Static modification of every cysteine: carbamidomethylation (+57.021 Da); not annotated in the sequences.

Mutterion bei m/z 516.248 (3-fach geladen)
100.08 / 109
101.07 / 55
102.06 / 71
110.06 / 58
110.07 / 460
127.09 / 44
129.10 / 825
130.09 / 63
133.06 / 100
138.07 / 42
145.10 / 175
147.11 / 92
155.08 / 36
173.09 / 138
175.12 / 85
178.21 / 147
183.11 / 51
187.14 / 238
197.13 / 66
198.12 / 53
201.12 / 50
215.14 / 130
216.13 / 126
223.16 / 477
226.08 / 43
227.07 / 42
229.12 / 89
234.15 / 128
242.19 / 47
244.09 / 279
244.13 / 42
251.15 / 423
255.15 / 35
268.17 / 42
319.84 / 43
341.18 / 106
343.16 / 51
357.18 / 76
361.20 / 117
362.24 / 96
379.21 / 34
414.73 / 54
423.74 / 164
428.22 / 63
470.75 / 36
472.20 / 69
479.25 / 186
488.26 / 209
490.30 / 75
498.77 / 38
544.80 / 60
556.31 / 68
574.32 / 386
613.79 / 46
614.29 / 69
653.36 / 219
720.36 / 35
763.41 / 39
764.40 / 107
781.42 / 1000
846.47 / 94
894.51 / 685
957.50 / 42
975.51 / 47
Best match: none found
Measured neutral mass: 1545.722 Da

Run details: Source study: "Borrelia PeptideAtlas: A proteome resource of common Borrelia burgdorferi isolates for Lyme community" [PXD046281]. Sampled organism(s): Borreliella burgdorferi. Recorded for this sample: run type: fraction series; strain: B31-5A4; extract: total proteome, high pH reversed-phase fractionation; fraction: fraction 14.